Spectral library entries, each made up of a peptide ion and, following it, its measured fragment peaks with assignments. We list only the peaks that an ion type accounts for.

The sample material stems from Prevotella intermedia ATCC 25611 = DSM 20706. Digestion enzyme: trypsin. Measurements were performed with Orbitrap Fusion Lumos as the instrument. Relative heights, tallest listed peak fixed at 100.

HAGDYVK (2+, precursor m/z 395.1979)
m/z: 72.080, rel_int: 30, ann: immonium V
m/z: 84.080, rel_int: 27, ann: immonium K-NH3
m/z: 101.107, rel_int: 1, ann: immonium K
m/z: 110.071, rel_int: 100, ann: immonium H
m/z: 129.102, rel_int: 35, ann: y(1)-H2O
m/z: 130.086, rel_int: 47, ann: y(1)-NH3
m/z: 136.076, rel_int: 36, ann: immonium Y
m/z: 147.113, rel_int: 44, ann: y(1)
m/z: 181.108, rel_int: 18, ann: a(2)
m/z: 209.103, rel_int: 42, ann: b(2)
m/z: 235.144, rel_int: 5, ann: YV-CO internal
m/z: 244.093, rel_int: 11, ann: AGD internal
m/z: 246.181, rel_int: 10, ann: y(2)
m/z: 248.114, rel_int: 4, ann: b(3)-H2O
m/z: 251.103, rel_int: 2, ann: DY-CO internal
m/z: 263.138, rel_int: 1, ann: YV internal
m/z: 266.125, rel_int: 4, ann: b(3)
m/z: 279.098, rel_int: 1, ann: DY internal
m/z: 336.119, rel_int: 8, ann: GDY internal
m/z: 363.141, rel_int: 6, ann: b(4)-H2O
m/z: 381.152, rel_int: 53, ann: b(4)
m/z: 407.156, rel_int: 7, ann: AGDY internal
m/z: 409.244, rel_int: 6, ann: y(3)
m/z: 516.220, rel_int: 35, ann: a(5)
m/z: 524.273, rel_int: 1, ann: y(4)
m/z: 526.204, rel_int: 3, ann: b(5)-H2O
m/z: 544.215, rel_int: 40, ann: b(5)
m/z: 581.292, rel_int: 5, ann: y(5)
m/z: 615.288, rel_int: 8, ann: a(6)
m/z: 643.283, rel_int: 4, ann: b(6)
m/z: 652.329, rel_int: 11, ann: y(6)
Confidence in the match: 99%

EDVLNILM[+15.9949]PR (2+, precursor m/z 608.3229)
m/z: 86.096, rel_int: 21, ann: immonium L/I
m/z: 227.066, rel_int: 23, ann: b(2)-H2O
m/z: 245.077, rel_int: 100, ann: b(2)
m/z: 272.172, rel_int: 48, ann: y(2)
m/z: 344.146, rel_int: 35, ann: b(3)
m/z: 419.207, rel_int: 20, ann: y(3)
m/z: 468.294, rel_int: 23, ann: y(4)-CH4SO
m/z: 532.290, rel_int: 53, ann: y(4)
m/z: 581.378, rel_int: 29, ann: y(5)-CH4SO
m/z: 695.420, rel_int: 75, ann: y(6)-CH4SO
m/z: 759.418, rel_int: 72, ann: y(6)
m/z: 808.504, rel_int: 52, ann: y(7)-CH4SO
m/z: 872.500, rel_int: 40, ann: y(7)
Confidence in the match: 99%

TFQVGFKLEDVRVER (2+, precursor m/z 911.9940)
m/z: 120.080, rel_int: 26, ann: immonium F
m/z: 175.119, rel_int: 76, ann: y(1)
m/z: 221.128, rel_int: 41, ann: a(2)
m/z: 249.124, rel_int: 25, ann: b(2)
m/z: 276.134, rel_int: 22, ann: FQ internal
m/z: 377.183, rel_int: 56, ann: b(3)
m/z: 403.229, rel_int: 14, ann: y(3)
m/z: 484.287, rel_int: 15, ann: VRVE internal
m/z: 641.376, rel_int: 45, ann: y(5)-NH3
m/z: 658.401, rel_int: 100, ann: y(5)
m/z: 674.375, rel_int: 25, ann: y(11)(2+)
m/z: 723.913, rel_int: 15, ann: y(12)(2+)
m/z: 773.431, rel_int: 23, ann: y(6)
m/z: 885.445, rel_int: 19, ann: y(7)-NH3
m/z: 902.474, rel_int: 23, ann: y(7)
m/z: 903.490, rel_int: 77, ann: parent-NH3(2+)
m/z: 921.522, rel_int: 15, ann: b(8)
m/z: 998.523, rel_int: 23, ann: y(8)-NH3
m/z: 1165.588, rel_int: 37, ann: b(10)
m/z: 1290.704, rel_int: 15, ann: y(10)
m/z: 1330.724, rel_int: 21, ann: y(11)-NH3
m/z: 1347.737, rel_int: 24, ann: y(11)
m/z: 1648.869, rel_int: 24, ann: b(14)
Confidence in the match: 99%

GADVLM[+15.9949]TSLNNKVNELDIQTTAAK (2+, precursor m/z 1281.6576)
m/z: 129.102, rel_int: 25, ann: y(1)-H2O
m/z: 147.113, rel_int: 25, ann: y(1)
m/z: 218.150, rel_int: 35, ann: y(2)
m/z: 244.093, rel_int: 100, ann: b(3)
m/z: 261.127, rel_int: 17, ann: LM[+15.9949] internal
m/z: 289.187, rel_int: 50, ann: y(3)
m/z: 315.166, rel_int: 75, ann: a(4)
m/z: 343.161, rel_int: 84, ann: b(4)
m/z: 357.177, rel_int: 28, ann: NEL internal
m/z: 390.235, rel_int: 59, ann: y(4)
m/z: 428.251, rel_int: 38, ann: a(5)
m/z: 456.247, rel_int: 42, ann: b(5)
m/z: 472.206, rel_int: 18, ann: NELD internal
m/z: 491.283, rel_int: 73, ann: y(5)
m/z: 539.284, rel_int: 32, ann: b(6)-CH4SO
m/z: 602.316, rel_int: 28, ann: y(6)-NH3
m/z: 619.342, rel_int: 63, ann: y(6)
m/z: 640.331, rel_int: 18, ann: b(7)-CH4SO
m/z: 732.425, rel_int: 88, ann: y(7)
m/z: 847.452, rel_int: 48, ann: y(8)
m/z: 960.536, rel_int: 27, ann: y(9)
m/z: 1203.621, rel_int: 92, ann: y(11)
m/z: 1249.659, rel_int: 82, ann: parent-CH4SO(2+)
m/z: 1295.688, rel_int: 23, ann: b(13)-CH4SO
m/z: 1302.689, rel_int: 58, ann: y(12)
m/z: 1359.694, rel_int: 22, ann: b(13)
m/z: 1430.781, rel_int: 32, ann: y(13)
m/z: 1544.827, rel_int: 31, ann: y(14)
m/z: 1658.871, rel_int: 43, ann: y(15)
m/z: 1771.945, rel_int: 20, ann: y(16)
m/z: 1858.984, rel_int: 24, ann: y(17)
m/z: 1960.032, rel_int: 23, ann: y(18)
Confidence in the match: 99%

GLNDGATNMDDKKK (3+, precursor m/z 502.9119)
m/z: 129.102, rel_int: 84, ann: y(1)-H2O
m/z: 130.086, rel_int: 16, ann: y(1)-NH3
m/z: 143.117, rel_int: 100, ann: a(2)
m/z: 147.112, rel_int: 35, ann: y(1)
m/z: 171.112, rel_int: 20, ann: b(2)
m/z: 202.081, rel_int: 6, ann: ND-CO internal
m/z: 216.097, rel_int: 5, ann: TN internal
m/z: 230.076, rel_int: 21, ann: ND internal
m/z: 275.207, rel_int: 11, ann: y(2)
m/z: 287.098, rel_int: 12, ann: NDG internal
m/z: 403.301, rel_int: 9, ann: y(3)
m/z: 490.246, rel_int: 15, ann: y(8)(2+)
m/z: 518.329, rel_int: 9, ann: y(4)
m/z: 545.269, rel_int: 5, ann: y(10)-H2O(2+)
m/z: 554.274, rel_int: 17, ann: y(10)(2+)
m/z: 602.783, rel_int: 6, ann: y(11)-H2O(2+)
m/z: 611.788, rel_int: 16, ann: y(11)(2+)
m/z: 633.353, rel_int: 10, ann: y(5)
m/z: 659.805, rel_int: 5, ann: y(12)-H2O(2+)
m/z: 660.299, rel_int: 18, ann: y(12)-NH3(2+)
m/z: 668.809, rel_int: 18, ann: y(12)(2+)
m/z: 764.393, rel_int: 10, ann: y(6)
m/z: 878.436, rel_int: 17, ann: y(7)
m/z: 979.482, rel_int: 20, ann: y(8)
m/z: 1050.519, rel_int: 5, ann: y(9)
m/z: 1107.541, rel_int: 8, ann: y(10)
Confidence in the match: 99%

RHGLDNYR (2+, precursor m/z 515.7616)
m/z: 86.096, rel_int: 9, ann: immonium L/I
m/z: 87.055, rel_int: 11, ann: immonium N
m/z: 110.071, rel_int: 50, ann: immonium H
m/z: 112.086, rel_int: 25, ann: immonium R-NH3
m/z: 136.075, rel_int: 24, ann: immonium Y
m/z: 157.108, rel_int: 36, ann: y(1)-H2O
m/z: 158.092, rel_int: 10, ann: y(1)-NH3
m/z: 175.118, rel_int: 40, ann: y(1)
m/z: 277.140, rel_int: 9, ann: b(2)-NH3
m/z: 294.167, rel_int: 8, ann: b(2)
m/z: 347.174, rel_int: 7, ann: b(6)(2+)
m/z: 435.198, rel_int: 7, ann: y(3)-NH3
m/z: 437.711, rel_int: 25, ann: y(7)(2+)
m/z: 452.225, rel_int: 72, ann: y(3)
m/z: 506.759, rel_int: 13, ann: parent-H2O(2+)
m/z: 507.249, rel_int: 100, ann: parent-NH3(2+)
m/z: 562.271, rel_int: 10, ann: b(5)-NH3
m/z: 579.299, rel_int: 59, ann: b(5)
m/z: 676.315, rel_int: 8, ann: b(6)-NH3
m/z: 693.342, rel_int: 22, ann: b(6)
m/z: 737.356, rel_int: 34, ann: y(6)
m/z: 828.410, rel_int: 17, ann: a(7)
m/z: 856.404, rel_int: 11, ann: b(7)
m/z: 857.396, rel_int: 10, ann: y(7)-NH3
m/z: 874.416, rel_int: 56, ann: y(7)
Confidence in the match: 99%